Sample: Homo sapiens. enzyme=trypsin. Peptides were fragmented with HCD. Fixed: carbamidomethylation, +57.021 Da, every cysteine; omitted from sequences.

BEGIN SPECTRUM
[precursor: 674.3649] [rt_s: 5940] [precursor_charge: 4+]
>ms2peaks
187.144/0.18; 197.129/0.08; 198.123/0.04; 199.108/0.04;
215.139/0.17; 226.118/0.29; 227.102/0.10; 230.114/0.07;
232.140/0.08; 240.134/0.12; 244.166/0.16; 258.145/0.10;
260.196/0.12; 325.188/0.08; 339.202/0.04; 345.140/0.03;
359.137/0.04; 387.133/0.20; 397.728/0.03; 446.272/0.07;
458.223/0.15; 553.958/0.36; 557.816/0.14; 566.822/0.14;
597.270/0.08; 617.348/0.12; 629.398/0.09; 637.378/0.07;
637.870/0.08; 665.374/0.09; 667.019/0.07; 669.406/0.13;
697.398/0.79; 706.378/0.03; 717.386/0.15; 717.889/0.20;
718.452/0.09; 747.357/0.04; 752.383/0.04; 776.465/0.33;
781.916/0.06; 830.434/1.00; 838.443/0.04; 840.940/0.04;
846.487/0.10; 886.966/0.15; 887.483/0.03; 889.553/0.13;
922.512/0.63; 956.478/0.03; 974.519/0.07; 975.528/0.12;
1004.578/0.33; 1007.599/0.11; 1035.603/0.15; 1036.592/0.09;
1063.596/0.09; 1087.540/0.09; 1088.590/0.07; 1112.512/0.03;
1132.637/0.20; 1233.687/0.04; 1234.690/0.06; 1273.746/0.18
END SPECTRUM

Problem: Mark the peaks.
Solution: {"int LT-CO": 187.14, "int VP": 197.13, "int PQ-CO": 198.12, "int PE-CO": 199.11, "int LT": 215.14, "int PQ": 226.12, "int PE": 227.10, "b(2)-H2O": 240.13, "b(2)": 258.15, "y(2)": 260.20, "int VPQ": 325.19, "int PQI": 339.20, "int PEC": 387.13, "b(7) 2+": 397.73, "y(14) 3+": 553.96, "b(10)-H2O 2+": 557.82, "b(10) 2+": 566.82, "int PECPI": 597.27, "y(11) 2+": 637.38, "a(6)": 669.41, "b(6)": 697.40, "y(12) 2+": 717.39, "y(12) 2+ iso1": 717.89, "y(6)": 718.45, "y(13) 2+": 781.92, "y(14) 2+": 830.43, "y(15) 2+": 886.97, "b(8)": 922.51, "a(9)": 1007.60, "b(9)": 1035.60, "y(9)": 1063.60, "b(10)": 1132.64, "y(11)": 1273.75}

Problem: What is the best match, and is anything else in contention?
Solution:
  (carb)-TLRPSVPQIPECPICGKPFLTLK (prob. 99%)

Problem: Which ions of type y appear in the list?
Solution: y2, y6, y9, y11, y12, y13, y14 and y15.